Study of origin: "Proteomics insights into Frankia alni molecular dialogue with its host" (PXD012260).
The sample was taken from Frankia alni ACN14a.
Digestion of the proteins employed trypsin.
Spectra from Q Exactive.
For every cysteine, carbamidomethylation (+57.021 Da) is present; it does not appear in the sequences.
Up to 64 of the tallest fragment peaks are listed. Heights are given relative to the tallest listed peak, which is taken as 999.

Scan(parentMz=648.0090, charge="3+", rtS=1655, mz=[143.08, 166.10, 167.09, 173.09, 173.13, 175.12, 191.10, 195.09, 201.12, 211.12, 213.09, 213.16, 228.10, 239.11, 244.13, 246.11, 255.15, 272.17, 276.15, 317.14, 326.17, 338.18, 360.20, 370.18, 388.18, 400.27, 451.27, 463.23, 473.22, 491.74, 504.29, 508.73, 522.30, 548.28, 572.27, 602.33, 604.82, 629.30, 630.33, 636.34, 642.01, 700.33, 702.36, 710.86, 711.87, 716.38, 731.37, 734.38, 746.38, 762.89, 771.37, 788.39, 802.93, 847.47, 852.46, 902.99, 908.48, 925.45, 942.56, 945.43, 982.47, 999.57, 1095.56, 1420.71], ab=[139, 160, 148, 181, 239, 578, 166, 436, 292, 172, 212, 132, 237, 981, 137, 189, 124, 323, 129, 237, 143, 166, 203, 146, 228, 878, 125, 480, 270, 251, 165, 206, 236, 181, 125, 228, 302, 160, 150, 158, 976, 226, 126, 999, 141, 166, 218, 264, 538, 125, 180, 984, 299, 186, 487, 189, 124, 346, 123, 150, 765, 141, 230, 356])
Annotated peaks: 710.86 (y13++) | 788.39 (y7) | 239.11 (b2) | 642.01 (precursor-H2O+++) | 400.27 (y3) | 982.47 (y9) | 175.12 (y1) | 746.38 (y14++) | 852.46 (y16++) | 463.23 (y8++) | 195.09 (int. GH) | 1420.71 (y13) | 925.45 (y8) | 272.17 (y2) | 604.82 (y11++) | 802.93 (y15++) | 201.12 (int. TV) | 734.38 (b7) | 491.74 (y9++) | 173.13 (int. TV-CO) | 522.30 (b5) | 1095.56 (y10) | 602.33 (y5) | 731.37 (y6) | 213.09 (int. PD) | 902.99 (y17++) | 847.47 (b8) | 548.28 (y10++) | 211.12 (a2) | 338.18 (b3) | 716.38 (b7-H2O) | 504.29 (b5-H2O) | 167.09 (int. GH-CO) | 326.17 (int. PDL) | 999.57 (b10-H2O) | 244.13 (int. DK) | 213.16 (int. VI) | 451.27 (b4) | 255.15 (y2-NH3)
Proposed peptides:
1) HTVIAPDLLGHGESDKPR, 99%
Chemical formula: C84H136N26O27
Theoretical neutral mass: 1941.0068 Da
Mass error: -0.9 ppm
Share of listed intensity explained: 77%
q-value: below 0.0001
Organism: Frankia alni
Precursor neutral mass: 1941.005 Da